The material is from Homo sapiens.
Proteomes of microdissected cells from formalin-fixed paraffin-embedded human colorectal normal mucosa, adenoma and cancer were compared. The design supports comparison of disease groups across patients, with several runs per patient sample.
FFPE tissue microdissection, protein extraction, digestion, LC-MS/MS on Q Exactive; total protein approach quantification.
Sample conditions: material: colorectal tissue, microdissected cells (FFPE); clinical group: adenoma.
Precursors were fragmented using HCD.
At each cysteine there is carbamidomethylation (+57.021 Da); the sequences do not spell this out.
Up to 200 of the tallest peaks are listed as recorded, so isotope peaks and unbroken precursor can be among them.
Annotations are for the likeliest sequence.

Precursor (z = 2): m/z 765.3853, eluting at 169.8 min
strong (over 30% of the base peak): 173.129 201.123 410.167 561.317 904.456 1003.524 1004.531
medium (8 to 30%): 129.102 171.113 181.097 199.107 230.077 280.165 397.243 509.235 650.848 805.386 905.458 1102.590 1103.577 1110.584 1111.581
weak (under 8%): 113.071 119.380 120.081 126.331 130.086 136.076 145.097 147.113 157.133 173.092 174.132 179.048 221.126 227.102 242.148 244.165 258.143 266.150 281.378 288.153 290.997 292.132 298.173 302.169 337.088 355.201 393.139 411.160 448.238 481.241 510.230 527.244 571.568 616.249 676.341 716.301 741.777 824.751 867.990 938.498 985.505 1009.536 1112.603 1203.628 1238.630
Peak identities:
* 179.05 = y1 +C
* 292.13 = y2 +L
* 448.24 = y3 +R
* 561.32 = y4 +L
* 676.34 = y5 +D
* 805.39 = y6 +E
* 904.46 = y7 +V
* 1003.52 = y8 +V
* 1102.59 = y9 +V
* 1203.63 = y10 +T
* 650.85 = y11++ +P
* 230.08 = b2 +DN
* 527.24 = b5 +PTV
* 1238.63 = b11
* 985.51 = y8-H2O
* 410.17 = b4-H2O
* 509.24 = b5-H2O
* 171.11 = int(PT-CO)
* 173.13 = int(TV-CO)
* 181.10 = int(PT-H2O)
* 199.11 = int(PT)
* 201.12 = int(TV)
* 280.17 = int(PTV-H2O)
* 298.17 = int(PTV)
* 397.24 = int(PTVV)
* 174.13 = int(TV-CO) 13C
* 905.46 = y7 13C
* 1004.53 = y8 13C
Proposed peptide: DNPTVVVEDLRLC
Est. probability: 0.99
Mods: only the fixed ones | Formula: C64H108N18O23S | Matched intensity: 74% | Neutral mass: 1528.756 Da | Residues whose order the peaks leave open: D1-N2